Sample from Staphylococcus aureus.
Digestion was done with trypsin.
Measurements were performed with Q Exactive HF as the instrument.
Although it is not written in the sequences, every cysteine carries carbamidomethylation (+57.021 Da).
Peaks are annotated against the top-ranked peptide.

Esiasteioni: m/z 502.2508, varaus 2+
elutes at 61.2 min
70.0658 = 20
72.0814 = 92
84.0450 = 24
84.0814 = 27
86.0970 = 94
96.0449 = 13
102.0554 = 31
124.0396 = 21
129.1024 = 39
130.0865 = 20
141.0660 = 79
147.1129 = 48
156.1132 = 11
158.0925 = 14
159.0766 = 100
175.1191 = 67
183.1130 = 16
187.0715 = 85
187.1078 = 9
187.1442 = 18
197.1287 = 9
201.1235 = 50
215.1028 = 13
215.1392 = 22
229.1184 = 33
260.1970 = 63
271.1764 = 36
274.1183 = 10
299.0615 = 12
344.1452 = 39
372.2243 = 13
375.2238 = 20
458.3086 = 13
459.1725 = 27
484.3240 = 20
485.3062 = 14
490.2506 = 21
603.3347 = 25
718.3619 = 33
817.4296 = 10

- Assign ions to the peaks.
  147.11 y1 +K, 260.20 y2 +L, 375.22 y3 +D, 490.25 y4 +D, 603.33 y5 +I, 718.36 y6 +D, 817.43 y7 +V, 187.07 b2 +GE, 129.10 y1-H2O, 130.09 y1-NH3, 159.08 a2, 187.11 internal VD-CO, 201.12 internal EV-CO, 215.10 internal VD, 229.12 internal EV, 344.15 internal EVD, 459.17 internal DIDD, 72.08 imm(V), 84.05 imm(E-H2O), 84.08 imm(K-NH3), 86.10 imm(L/I), 102.06 imm(E)

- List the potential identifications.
  GEVDIDDLK, probability 0.99

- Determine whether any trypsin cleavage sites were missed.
  Missed cleavages: none.

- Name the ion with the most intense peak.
  Peak at m/z 159.0766, assigned a2: the first 2 residues (GE), charge 1+, minus CO.

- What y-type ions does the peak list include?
  y1, y2, y3, y4, y5, y6 and y7.

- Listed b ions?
  b2.